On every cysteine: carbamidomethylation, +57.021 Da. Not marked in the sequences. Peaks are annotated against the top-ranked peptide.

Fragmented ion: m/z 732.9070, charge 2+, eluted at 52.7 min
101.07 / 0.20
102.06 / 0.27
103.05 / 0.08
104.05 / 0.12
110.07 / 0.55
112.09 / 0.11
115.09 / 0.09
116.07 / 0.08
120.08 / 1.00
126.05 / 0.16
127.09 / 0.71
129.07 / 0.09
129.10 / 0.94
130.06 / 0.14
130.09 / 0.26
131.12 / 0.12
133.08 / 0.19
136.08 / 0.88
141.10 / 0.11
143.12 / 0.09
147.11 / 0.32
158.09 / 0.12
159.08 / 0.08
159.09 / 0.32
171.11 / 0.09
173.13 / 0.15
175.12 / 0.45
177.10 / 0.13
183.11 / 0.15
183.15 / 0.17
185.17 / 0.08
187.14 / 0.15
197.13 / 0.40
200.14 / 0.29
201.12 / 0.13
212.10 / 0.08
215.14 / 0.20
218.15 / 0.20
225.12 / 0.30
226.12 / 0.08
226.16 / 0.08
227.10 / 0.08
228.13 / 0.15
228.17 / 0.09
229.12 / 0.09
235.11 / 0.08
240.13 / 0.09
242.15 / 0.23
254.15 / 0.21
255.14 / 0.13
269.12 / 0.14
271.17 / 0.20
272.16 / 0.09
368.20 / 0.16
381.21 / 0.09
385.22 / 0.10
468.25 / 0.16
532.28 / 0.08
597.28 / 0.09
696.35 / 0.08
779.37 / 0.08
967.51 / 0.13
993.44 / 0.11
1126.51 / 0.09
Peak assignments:
102.06 imm. E
115.09 a1
129.10 y1-H2O
130.09 y1-NH3
136.08 imm. Y
147.11 y1
200.14 y2-H2O
201.12 y2-NH3
218.15 y2
254.15 b2-NH3
271.17 b2
368.20 b3-NH3
381.21 y3
385.22 b3
468.25 y4
532.28 y10-NH3^2
597.28 y5
696.35 y6
967.51 y9
First choice: [Carbamyl]-VKNITGLVESYAK
Certainty: weak
Other candidates: VK[Carbamyl]NITGLVESYAK (weak)

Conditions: The proteins had been digested by trypsin. Ions fragmented via HCD.